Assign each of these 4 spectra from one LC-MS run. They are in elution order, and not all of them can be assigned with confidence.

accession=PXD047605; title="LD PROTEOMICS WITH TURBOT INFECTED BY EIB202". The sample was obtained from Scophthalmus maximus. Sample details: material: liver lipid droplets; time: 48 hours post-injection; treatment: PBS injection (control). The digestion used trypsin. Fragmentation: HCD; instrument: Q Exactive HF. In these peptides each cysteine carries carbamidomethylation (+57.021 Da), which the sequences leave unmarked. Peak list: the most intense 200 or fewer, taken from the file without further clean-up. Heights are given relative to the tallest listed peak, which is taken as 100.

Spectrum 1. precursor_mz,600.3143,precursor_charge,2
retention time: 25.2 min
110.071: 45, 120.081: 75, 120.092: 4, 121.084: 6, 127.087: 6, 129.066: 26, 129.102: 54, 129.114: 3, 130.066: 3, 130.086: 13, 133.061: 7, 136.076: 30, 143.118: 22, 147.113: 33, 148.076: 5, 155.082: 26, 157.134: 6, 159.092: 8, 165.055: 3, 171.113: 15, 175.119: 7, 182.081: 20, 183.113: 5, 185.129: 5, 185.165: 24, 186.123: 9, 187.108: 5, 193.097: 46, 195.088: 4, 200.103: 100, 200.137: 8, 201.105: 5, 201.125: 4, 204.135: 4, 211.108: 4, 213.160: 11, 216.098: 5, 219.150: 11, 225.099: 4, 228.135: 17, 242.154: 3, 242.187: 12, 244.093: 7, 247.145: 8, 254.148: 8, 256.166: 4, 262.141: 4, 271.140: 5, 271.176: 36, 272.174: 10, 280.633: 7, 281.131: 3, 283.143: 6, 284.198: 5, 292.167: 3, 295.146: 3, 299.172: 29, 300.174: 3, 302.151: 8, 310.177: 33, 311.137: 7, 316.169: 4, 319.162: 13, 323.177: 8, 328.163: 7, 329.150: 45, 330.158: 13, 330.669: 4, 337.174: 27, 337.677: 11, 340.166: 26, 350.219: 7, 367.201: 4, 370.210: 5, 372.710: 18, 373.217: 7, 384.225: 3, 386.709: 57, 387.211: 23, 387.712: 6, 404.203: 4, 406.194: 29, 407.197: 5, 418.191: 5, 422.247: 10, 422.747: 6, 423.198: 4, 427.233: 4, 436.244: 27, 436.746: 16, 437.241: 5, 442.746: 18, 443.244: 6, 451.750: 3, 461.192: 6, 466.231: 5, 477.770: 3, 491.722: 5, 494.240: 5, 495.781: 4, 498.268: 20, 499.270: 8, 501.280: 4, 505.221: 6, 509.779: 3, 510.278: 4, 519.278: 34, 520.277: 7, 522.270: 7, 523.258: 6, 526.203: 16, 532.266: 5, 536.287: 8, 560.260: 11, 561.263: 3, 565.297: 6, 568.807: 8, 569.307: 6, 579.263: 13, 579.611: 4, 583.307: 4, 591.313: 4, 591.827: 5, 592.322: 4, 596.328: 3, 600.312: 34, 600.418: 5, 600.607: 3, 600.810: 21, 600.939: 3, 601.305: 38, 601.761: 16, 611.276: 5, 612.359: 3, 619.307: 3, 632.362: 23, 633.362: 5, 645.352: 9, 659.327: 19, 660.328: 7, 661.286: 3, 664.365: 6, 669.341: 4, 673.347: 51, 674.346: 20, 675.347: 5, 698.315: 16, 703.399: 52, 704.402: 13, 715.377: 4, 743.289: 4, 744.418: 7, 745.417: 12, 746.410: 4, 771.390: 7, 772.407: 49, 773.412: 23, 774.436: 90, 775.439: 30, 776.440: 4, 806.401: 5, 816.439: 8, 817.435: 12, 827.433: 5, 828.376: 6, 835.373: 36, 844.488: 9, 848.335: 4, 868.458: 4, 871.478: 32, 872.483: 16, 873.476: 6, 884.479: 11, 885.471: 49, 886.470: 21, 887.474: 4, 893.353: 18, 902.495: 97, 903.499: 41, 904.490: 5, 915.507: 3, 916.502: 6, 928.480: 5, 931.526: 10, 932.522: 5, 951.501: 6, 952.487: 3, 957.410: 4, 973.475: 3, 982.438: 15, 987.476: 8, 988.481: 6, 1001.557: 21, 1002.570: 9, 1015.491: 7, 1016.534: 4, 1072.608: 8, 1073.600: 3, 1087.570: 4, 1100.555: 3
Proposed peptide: VLHGEHVVFY (confident, 99%)
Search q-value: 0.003
Precursor neutral mass: 1198.614 Da
Fragment annotation: 182.081: y1 +Y, 329.150: y2 +F, 987.476: y8, 494.240: y8^2, 1100.555: y9 +L, 213.160: b2 +VL, 350.219: b3 +H, 536.287: b5 +GE, 673.347: b6 +H, 337.174: b6^2, 772.407: b7 +V, 386.709: b7^2, 871.478: b8 +V, 436.244: b8^2, 509.779: b9^2 +F, 311.137: y2-18, 427.233: b8-18^2, 185.165: a2, 744.418: a7, 591.313: precursor-18^2, 600.312: precursor^2, 423.198: int GEHV, 461.192: int HGEH, 110.071: imm H, 120.081: imm F, 136.076: imm Y, 121.084: imm F 13C, 337.677: b6^2 13C, 387.211: b7^2 13C, 387.712: b7^2 13C2, 436.746: b8^2 13C, 510.278: b9^2 13C, 600.810: precursor^2 13C, 674.346: b6 13C, 675.347: b6 13C2, 773.412: b7 13C, 872.483: b8 13C, 988.481: y8 13C

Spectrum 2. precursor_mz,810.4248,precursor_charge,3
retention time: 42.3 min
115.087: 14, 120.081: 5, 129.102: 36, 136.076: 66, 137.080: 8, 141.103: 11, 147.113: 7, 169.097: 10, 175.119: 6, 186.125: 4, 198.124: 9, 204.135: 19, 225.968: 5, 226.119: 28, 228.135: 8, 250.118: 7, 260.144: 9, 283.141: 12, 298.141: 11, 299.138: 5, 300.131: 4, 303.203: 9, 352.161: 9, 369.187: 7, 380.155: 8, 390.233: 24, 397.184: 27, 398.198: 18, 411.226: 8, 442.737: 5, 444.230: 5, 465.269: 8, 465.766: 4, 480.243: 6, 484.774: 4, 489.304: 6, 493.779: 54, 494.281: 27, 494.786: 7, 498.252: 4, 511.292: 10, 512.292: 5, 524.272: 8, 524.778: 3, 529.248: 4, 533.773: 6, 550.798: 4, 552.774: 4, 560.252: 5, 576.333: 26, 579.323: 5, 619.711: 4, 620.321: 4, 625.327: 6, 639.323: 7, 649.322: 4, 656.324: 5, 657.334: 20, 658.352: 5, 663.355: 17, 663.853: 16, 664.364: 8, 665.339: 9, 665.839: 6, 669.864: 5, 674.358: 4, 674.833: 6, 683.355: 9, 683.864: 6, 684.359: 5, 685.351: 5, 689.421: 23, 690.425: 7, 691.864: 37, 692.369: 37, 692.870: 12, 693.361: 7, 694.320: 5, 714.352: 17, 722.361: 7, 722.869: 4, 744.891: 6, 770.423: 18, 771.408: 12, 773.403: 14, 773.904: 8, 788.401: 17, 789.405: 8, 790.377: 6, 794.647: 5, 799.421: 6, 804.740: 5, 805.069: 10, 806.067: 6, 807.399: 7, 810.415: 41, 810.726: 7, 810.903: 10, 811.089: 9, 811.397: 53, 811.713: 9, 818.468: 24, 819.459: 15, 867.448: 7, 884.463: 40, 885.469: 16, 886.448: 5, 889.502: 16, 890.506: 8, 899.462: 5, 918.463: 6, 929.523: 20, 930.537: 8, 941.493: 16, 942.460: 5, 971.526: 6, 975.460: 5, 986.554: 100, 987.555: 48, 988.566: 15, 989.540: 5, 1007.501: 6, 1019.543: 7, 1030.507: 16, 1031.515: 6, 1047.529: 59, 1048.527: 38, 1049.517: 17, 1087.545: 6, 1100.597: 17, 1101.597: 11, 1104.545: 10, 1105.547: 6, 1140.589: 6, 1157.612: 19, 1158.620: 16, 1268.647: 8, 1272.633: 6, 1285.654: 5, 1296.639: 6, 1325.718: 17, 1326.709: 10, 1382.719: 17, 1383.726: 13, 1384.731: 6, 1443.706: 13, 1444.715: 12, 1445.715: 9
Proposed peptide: none found
Precursor neutral mass: 2428.253 Da

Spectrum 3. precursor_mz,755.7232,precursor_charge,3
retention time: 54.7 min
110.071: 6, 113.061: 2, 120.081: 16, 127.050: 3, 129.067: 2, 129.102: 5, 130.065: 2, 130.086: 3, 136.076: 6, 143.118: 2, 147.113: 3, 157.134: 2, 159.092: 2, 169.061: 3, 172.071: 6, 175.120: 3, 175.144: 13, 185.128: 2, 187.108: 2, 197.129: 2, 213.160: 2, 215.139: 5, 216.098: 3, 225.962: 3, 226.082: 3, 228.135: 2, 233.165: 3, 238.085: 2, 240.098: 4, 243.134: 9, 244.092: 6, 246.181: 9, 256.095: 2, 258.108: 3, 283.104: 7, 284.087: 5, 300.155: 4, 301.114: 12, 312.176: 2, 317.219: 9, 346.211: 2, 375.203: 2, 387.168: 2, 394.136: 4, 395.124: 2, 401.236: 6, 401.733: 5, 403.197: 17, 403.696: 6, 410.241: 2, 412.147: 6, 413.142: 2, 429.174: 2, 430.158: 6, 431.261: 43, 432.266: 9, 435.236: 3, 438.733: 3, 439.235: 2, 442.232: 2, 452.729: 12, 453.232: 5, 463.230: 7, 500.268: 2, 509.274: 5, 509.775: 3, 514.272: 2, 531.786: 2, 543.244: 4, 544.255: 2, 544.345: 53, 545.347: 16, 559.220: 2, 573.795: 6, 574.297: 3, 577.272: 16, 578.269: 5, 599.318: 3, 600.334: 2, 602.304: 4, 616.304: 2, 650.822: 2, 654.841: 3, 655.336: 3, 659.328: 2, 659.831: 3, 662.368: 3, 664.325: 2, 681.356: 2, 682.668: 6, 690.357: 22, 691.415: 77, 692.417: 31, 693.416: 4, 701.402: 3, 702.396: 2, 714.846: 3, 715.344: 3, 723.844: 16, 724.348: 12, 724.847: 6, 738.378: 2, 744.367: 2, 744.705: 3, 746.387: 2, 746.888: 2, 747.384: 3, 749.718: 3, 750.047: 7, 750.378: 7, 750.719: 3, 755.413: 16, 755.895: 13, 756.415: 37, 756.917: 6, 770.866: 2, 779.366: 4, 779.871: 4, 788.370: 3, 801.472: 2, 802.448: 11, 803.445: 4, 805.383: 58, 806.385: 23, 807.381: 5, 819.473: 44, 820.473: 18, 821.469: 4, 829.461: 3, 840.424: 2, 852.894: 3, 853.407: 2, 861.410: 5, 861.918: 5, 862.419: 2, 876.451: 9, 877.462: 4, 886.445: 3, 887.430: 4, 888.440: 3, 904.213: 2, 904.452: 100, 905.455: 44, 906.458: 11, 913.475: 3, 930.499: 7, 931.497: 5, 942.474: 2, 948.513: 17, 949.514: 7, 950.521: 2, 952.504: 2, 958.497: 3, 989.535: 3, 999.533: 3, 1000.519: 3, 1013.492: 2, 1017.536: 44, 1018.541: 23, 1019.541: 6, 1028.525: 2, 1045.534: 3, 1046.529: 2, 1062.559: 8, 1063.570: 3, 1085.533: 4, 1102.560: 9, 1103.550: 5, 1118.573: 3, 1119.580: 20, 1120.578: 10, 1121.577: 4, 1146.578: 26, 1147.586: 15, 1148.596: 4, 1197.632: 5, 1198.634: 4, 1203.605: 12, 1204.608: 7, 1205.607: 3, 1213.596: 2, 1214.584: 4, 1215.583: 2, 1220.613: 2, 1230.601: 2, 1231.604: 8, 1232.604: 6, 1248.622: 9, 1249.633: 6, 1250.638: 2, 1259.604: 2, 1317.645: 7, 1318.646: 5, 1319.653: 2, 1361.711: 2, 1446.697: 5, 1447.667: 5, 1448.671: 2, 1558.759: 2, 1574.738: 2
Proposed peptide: not identified
Precursor neutral mass: 2264.148 Da

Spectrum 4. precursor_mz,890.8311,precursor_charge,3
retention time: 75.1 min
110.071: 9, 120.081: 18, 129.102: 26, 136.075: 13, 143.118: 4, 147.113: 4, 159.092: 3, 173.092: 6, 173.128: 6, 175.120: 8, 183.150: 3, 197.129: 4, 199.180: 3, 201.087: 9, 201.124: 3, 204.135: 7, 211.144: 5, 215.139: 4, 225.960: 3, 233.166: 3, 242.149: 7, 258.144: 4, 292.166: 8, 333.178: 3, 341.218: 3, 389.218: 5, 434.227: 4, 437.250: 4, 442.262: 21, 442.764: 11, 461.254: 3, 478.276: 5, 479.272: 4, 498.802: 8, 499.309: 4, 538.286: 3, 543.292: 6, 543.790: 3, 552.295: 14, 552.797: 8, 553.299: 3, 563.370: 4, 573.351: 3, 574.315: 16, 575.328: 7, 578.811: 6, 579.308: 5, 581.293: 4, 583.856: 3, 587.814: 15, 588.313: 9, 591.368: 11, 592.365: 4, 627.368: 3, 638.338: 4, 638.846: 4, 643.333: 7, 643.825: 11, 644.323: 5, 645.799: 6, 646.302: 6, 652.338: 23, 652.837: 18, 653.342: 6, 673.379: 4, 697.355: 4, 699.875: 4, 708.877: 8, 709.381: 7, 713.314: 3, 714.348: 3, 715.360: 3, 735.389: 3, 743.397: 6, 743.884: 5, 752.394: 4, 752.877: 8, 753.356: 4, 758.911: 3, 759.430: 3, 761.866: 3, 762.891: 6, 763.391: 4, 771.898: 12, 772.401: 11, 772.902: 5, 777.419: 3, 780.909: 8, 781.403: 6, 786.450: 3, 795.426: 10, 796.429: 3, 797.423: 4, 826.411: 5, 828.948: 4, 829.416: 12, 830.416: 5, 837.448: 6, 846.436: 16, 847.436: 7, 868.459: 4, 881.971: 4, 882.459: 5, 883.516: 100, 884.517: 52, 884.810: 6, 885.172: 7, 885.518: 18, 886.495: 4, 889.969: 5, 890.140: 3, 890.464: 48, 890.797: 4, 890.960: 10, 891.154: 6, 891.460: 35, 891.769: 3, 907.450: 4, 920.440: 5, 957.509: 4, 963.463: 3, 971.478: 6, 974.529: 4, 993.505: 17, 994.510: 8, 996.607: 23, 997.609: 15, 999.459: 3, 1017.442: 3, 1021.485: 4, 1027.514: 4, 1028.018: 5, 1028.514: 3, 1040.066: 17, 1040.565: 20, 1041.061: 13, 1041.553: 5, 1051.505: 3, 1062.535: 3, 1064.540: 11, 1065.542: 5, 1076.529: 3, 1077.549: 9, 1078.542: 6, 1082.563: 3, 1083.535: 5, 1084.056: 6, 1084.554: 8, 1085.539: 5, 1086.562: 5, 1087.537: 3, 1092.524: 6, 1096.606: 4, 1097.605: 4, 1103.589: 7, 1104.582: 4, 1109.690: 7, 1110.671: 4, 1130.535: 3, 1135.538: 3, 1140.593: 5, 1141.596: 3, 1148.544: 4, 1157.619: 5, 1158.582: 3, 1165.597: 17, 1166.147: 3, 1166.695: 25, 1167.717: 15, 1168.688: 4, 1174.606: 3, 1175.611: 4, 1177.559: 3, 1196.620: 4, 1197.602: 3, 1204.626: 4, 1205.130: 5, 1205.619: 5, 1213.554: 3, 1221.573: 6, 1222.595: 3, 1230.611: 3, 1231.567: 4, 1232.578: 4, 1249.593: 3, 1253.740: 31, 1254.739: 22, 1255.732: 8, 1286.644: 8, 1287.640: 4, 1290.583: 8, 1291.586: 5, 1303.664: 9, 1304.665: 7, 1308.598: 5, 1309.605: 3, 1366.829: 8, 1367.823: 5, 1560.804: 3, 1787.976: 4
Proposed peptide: QLVHLPAGSAEAELSGLLPLVHVYR at M+1 (confident, 99%)
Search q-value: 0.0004
Precursor neutral mass: 2669.471 Da (M+1 peak)
Fragment annotation: 175.120: y1 +R, 437.250: y3 +VY, 574.315: y4 +H, 673.379: y5 +V, 786.450: y6 +L, 883.516: y7 +P, 442.262: y7^2, 996.607: y8 +L, 498.802: y8^2, 1109.690: y9 +L, 1166.695: y10 +G, 583.856: y10^2, 1253.740: y11 +S, 627.368: y11^2, 1366.829: y12 +L, 1040.066: y20^2, 1096.606: y21^2 +L, 242.149: b2 +QL, 341.218: b3 +V, 478.276: b4 +H, 591.368: b5 +L, 974.529: b10, 1103.589: b11 +E, 552.295: b11^2, 1174.606: b12 +A, 587.814: b12^2, 1303.664: b13 +E, 652.338: b13^2, 708.877: b14^2 +L, 752.394: b15^2 +S, 1560.804: b16 +G, 780.909: b16^2, 837.448: b17^2 +L, 461.254: b4-17, 573.351: b5-18, 886.495: b9-17, 957.509: b10-17, 1086.562: b11-17, 543.292: b11-18^2, 578.811: b12-18^2, 1286.644: b13-17, 643.333: b13-18^2, 643.825: b13-17^2, 699.875: b14-18^2, 743.397: b15-18^2, 743.884: b15-17^2, 771.898: b16-18^2, 828.948: b17-17^2, 563.370: a5, 884.810: precursor-17^3, 173.092: int AE-28, 173.128: int LS-28, 183.150: int LP-28, 201.087: int AE, 201.124: int LS, 211.144: int LP, 258.144: int LSG, 110.071: imm H, 136.075: imm Y, 442.764: y7^2 13C, 499.309: y8^2 13C, 543.790: b11-18^2 13C, 552.797: b11^2 13C, 553.299: b11^2 13C2, 579.308: b12-18^2 13C, 588.313: b12^2 13C, 644.323: b13-17^2 13C, 652.837: b13^2 13C, 653.342: b13^2 13C2, 709.381: b14^2 13C, 772.401: b16-18^2 13C, 772.902: b16-18^2 13C2, 884.517: y7 13C, 885.518: y7 13C2, 997.609: y8 13C, 1040.565: y20^2 13C, 1041.061: y20^2 13C2, 1041.553: y20^2 13C3, 1175.611: b12 13C, 1254.739: y11 13C, 1255.732: y11 13C2, 1287.640: b13-17 13C, 1304.665: b13 13C, 1367.823: y12 13C